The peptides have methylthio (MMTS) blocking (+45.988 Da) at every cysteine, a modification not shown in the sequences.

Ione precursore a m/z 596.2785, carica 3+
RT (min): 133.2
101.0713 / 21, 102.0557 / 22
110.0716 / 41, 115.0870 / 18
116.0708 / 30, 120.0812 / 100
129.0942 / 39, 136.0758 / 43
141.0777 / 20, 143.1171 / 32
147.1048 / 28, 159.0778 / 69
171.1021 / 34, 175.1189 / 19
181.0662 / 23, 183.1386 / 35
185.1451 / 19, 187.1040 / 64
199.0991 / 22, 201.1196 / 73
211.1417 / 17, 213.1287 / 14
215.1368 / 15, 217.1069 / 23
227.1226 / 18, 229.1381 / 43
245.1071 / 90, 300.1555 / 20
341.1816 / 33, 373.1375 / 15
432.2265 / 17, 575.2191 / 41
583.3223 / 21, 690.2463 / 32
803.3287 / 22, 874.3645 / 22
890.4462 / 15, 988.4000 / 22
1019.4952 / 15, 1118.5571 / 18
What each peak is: 175.1189 is y1 +R | 575.2191 is y5 | 690.2463 is y6 +D | 803.3287 is y7 +L | 874.3645 is y8 +A | 988.4000 is y9 +N | 102.0557 is a1 | 110.0716 is imm(H)
Proposed peptide: ESGILADLNALDGCGHR, 90%
Modifications: only the fixed ones
Chemical formula: C72H119N23O26S2
Monoisotopic mass: 1785.8138 Da
Precursor error: -0.1 ppm
Explained intensity: 18%
Backbone bonds with an ion: 6 of 16
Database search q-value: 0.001
Measured neutral mass: 1785.814 Da
Order taken from the database: E1-L8, G13-H16

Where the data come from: Source organism: Campylobacter jejuni subsp. jejuni 81116. Recorded for this sample: strain: 81116; genome: CP000814; material: cells; extract: periplasmic proteins (osmotic shock, TCA precipitation); medium: BHI with 5% fetal bovine serum; time: 16-18 h; setting: microaerobic, 37 °C. Peptides were produced with trypsin as the protease. Which instrument? Q Exactive.